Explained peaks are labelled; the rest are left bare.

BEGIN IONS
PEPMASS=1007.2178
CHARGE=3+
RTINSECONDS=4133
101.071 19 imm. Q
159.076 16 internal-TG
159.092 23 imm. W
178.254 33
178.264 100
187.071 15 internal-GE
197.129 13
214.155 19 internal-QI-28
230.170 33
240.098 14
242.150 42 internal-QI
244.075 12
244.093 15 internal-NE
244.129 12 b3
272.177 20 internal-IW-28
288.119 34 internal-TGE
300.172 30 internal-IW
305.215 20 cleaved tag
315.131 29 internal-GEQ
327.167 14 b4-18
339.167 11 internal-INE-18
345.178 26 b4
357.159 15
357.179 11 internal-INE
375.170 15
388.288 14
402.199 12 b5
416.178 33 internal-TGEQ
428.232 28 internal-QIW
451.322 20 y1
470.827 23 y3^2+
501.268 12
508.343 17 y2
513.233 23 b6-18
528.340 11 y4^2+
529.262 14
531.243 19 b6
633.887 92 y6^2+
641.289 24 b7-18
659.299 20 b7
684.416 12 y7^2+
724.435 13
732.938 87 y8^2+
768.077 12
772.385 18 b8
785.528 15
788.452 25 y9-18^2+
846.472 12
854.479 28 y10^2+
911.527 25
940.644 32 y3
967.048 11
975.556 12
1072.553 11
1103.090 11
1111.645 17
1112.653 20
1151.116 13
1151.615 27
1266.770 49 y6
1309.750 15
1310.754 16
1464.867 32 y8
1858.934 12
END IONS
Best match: SGVTGEQIWLQINEPTPNDK[+304.2071]GK[+304.2071]
Conf.: firm, 99%
Modified residues: a TMTpro tag on K20 and a TMTpro tag on K22 | Theoretical neutral mass: 3018.6271 Da | Matched intensity: 65% | Cleavages seen: 14 of 21 | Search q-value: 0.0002 | Protein match: Myomesin-1 (Myom1, Q62234) | Position in protein: 1489-1510 | Organism: Mus musculus

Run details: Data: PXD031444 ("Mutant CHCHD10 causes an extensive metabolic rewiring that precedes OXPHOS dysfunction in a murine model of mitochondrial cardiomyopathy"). The origin of the sample is Mus musculus. Sample details: material: heart. Proteins were proteolysed with trypsin. Setup: Orbitrap Fusion Lumos, HCD.